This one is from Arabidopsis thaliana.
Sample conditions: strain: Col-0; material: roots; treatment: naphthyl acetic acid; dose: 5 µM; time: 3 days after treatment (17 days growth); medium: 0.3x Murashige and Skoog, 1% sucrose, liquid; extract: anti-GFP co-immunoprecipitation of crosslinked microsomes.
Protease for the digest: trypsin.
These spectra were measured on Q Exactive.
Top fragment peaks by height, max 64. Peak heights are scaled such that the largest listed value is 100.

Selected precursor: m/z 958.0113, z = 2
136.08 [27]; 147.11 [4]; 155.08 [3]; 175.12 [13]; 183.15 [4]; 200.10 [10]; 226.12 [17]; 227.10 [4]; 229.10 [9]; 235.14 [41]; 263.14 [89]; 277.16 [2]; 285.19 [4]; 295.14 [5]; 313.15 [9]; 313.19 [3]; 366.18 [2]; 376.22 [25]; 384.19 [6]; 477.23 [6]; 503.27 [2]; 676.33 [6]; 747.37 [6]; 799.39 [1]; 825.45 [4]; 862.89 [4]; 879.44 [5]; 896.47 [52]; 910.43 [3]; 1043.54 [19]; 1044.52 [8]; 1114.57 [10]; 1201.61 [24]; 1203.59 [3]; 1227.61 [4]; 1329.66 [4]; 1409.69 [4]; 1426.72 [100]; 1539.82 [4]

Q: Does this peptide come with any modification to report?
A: No, nothing to report.

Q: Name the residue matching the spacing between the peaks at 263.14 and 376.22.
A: The two peaks differ by 113.08; this matches leucine or isoleucine (L/I), residue mass 113.08.

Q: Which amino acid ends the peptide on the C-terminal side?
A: Arginine [R].

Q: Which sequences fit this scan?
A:
1) VYLLPQSAFPSGGLYFR (99%)

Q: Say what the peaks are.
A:
mz,ion
136.08,immonium Y
175.12,y1
226.12,internal-PQ
235.14,a2
263.14,b2
277.16,internal-YL
295.14,internal-PQS-H2O
313.15,internal-PQS
376.22,b3
384.19,internal-PQSA
879.44,y8-NH3
896.47,y8
1043.54,y9
1114.57,y10
1201.61,y11
1329.66,y12
1409.69,y13-NH3
1426.72,y13
1539.82,y14
Probably mixed in: AGAIVGAFGFLYAAQSQDK [z=2] - y1 147.11, b3 200.10, b4 313.19, y4 477.23, y6 676.33, y7 747.37, y8 910.43, y11 1227.61